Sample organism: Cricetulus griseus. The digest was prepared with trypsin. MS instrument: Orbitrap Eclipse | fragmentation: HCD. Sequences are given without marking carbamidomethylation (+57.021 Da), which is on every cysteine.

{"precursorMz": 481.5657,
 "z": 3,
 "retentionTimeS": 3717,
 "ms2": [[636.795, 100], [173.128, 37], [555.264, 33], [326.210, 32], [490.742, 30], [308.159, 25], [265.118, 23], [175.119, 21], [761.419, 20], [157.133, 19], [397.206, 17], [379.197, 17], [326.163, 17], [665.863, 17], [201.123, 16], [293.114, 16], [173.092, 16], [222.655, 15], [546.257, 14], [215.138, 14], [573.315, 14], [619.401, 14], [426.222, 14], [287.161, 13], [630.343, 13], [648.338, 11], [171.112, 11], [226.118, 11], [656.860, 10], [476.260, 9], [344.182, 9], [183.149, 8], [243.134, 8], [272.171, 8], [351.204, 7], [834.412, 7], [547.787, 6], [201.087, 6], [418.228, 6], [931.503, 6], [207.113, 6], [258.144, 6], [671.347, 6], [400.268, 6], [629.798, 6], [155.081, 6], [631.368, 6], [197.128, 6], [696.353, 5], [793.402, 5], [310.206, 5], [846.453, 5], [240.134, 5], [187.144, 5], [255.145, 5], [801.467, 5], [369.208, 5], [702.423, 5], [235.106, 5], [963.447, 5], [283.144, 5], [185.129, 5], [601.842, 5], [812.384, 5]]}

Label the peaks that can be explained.
* 175.12 = y1
* 222.66 = y3++
* 426.22 = y6++
* 490.74 = y7++
* 555.26 = y8++
* 636.80 = y9++
* 171.11 = b2
* 671.35 = y5-NH3
* 834.41 = y6-NH3
* 963.45 = y7-NH3
* 546.26 = y8-H2O++

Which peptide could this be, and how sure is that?
* GIYEEYEDIRR | very high

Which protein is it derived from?
Tyrosine-protein phosphatase non-receptor type 9 (Ptpn9, A0A9J7FZS5), residues 310 to 320 (shared; other genes: 2).

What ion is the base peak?
m/z 636.795 is due to y9++, that is, the last 9 residues (YEEYEDIRR), charge 2+.

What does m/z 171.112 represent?
At m/z 171.112: b2, corresponding to the first 2 residues (GI), charge 1+.